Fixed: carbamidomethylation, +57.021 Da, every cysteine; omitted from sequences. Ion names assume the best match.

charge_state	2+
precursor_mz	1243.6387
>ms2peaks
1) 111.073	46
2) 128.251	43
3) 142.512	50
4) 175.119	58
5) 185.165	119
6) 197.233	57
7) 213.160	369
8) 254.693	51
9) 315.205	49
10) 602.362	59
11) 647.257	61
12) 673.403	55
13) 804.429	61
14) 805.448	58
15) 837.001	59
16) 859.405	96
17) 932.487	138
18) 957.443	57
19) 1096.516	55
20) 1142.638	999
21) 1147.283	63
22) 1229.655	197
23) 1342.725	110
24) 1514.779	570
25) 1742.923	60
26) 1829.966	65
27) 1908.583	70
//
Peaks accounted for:
175.12 y1
185.17 a2
213.16 b2
602.36 y5
673.40 y6
804.43 y7
805.45 y15-18^2
859.41 b8
932.49 y8
1142.64 y10
1229.66 y11
1342.73 y12
1514.78 y14
1742.92 y16
ID: VILTDSDDIGDLSPIQMATNIVR
Confidence in the match: 0.99
Other candidates: -
PTMs: none
Formula: C106H180N28O38S
Calculated mass: 2485.2734 Da
Error: -4.2 ppm
Explained intensity: 80%
Backbone bonds with an ion: 12 of 22
Source protein: Calcium channel protein, putative (Tb10.70.4750, Q38BV7)
Protein positions: 1019-1041
Species: Trypanosoma brucei
Precursor neutral mass: 2485.263 Da
Residues the ladder does not order: V1-I2, L3-D7, G10-D11, P14-I15, T19-V22

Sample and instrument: Sample from Trypanosoma brucei. Sample details: material: cells; time: bloodstream form. The proteins had been digested by trypsin. Data were collected on Q Exactive. Where isotope peaks gave a fragment's charge, it was converted to its singly charged m/z.